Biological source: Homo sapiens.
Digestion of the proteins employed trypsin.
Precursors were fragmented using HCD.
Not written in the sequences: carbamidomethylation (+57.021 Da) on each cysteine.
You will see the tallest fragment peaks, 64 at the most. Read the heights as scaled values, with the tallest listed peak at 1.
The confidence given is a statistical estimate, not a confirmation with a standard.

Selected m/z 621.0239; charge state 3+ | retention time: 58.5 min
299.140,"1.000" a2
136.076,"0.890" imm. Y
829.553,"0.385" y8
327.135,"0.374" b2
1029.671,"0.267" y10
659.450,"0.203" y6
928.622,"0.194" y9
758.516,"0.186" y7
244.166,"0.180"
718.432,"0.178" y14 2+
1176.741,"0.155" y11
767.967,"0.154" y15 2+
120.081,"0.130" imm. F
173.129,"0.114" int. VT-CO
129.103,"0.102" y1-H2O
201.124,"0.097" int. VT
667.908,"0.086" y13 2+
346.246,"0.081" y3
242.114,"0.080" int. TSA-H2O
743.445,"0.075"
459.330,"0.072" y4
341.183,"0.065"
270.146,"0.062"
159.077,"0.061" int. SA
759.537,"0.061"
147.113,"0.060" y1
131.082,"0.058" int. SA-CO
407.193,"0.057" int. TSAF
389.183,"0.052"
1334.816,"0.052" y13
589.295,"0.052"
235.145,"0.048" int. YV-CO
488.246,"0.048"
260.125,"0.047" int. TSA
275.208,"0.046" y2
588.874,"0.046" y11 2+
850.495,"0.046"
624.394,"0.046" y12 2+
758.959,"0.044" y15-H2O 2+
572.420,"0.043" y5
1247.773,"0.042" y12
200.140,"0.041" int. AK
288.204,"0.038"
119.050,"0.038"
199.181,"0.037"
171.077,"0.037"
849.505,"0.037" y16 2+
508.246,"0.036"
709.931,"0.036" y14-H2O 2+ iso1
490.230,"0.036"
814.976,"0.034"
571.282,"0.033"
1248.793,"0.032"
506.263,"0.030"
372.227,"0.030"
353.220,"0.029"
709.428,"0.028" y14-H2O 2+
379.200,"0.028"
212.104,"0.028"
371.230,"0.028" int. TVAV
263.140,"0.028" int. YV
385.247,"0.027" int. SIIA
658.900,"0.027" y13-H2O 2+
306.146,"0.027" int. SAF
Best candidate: YYVTSAFTVAVSIIAKK (confidence 99%)
Theoretical neutral mass: 1860.0397 Da
Explained intensity: 84%
Cleavages seen: 16 of 16
Source protein: Antizyme inhibitor 2 (AZIN2, Q96A70)
Position in protein: 279-295
Taxon: Homo sapiens
Observed mass: 1860.050 Da
Residues whose order the peaks leave open: none